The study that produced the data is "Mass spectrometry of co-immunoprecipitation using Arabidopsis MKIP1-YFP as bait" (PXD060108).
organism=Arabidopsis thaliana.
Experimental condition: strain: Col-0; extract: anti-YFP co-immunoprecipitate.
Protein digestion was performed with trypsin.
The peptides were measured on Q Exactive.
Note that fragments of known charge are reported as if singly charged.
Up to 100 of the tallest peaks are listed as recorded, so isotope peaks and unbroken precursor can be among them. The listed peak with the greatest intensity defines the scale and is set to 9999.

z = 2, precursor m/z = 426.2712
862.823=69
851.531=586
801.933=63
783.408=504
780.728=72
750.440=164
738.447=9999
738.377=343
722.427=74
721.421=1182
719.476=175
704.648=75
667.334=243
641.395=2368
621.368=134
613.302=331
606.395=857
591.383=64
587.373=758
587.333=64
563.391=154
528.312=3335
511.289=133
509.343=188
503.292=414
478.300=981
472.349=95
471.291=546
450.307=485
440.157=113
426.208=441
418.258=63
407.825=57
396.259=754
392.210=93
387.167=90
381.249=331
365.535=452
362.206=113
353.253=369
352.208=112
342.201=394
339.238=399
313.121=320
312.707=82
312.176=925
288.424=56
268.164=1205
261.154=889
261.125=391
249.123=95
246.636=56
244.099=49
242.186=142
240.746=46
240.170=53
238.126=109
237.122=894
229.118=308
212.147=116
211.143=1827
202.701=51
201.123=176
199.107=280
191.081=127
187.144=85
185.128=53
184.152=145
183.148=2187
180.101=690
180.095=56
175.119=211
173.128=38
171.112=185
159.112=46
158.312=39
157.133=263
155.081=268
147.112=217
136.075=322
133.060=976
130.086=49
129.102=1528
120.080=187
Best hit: IPLGPLKN
Match confidence: high, 99%
Molecular formula: C40H70N10O10; Monoisotopic mass: 850.5276 Da; Precursor mass error: +0.2 ppm; Share of listed intensity explained: 70%; Cleavages seen: 7 of 7; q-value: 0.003; Specificity: one end was not made by the enzyme
Fragment annotation: 133.060 y1; 261.154 y2; 471.291 y4; 528.312 y5; 641.395 y6; 738.447 y7; 211.143 b2; 381.249 b4; 478.300 b5; 591.383 b6; 719.476 b7; 511.289 y5-NH3; 721.421 y7-NH3; 183.148 a2; 353.253 a4; 450.307 a5; 563.391 a6; 851.531 prec; 155.081 GP internal; 171.112 LG internal; 242.186 LK internal; 268.164 PLG internal; 339.238 PLK internal; 396.259 GPLK internal; 606.395 PLGPLK internal; 184.152 a2 13C; 212.147 b2 13C; 722.427 y7-NH3 13C